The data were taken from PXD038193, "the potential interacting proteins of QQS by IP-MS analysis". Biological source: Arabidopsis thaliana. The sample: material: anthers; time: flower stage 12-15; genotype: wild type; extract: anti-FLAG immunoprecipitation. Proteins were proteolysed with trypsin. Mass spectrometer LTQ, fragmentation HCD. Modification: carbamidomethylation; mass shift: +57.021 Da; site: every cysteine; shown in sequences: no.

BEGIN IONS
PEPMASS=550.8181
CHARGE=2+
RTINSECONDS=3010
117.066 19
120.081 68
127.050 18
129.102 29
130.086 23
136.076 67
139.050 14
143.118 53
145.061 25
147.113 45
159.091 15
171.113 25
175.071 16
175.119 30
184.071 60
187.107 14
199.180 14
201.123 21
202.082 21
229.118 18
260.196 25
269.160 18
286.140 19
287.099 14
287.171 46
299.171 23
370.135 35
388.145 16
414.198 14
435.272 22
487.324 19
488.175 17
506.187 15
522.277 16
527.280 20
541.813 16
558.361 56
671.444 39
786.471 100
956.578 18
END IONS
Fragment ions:
147.113 y1 +K
260.196 y2 +L
487.324 y4 +NL
558.361 y5 +A
671.444 y6 +I
786.471 y7 +D
956.578 y9 +GL
145.061 b2 +GS
202.082 b3 +G
129.102 y1-H2O
130.086 y1-NH3
127.050 b2-H2O
184.071 b3-H2O
117.066 a2
541.813 precursor-H2O^2+
143.118 GL-CO internal
171.113 GL internal
201.123 LD-CO internal
229.118 LD internal
286.140 GLD internal
299.171 IAN internal
414.198 DIAN internal
Match: GSGLDIANLLK
Match confidence: confident, 99%
Error: -1.9 ppm
Backbone bonds with an ion: 8 of 10
Measured neutral mass: 1099.622 Da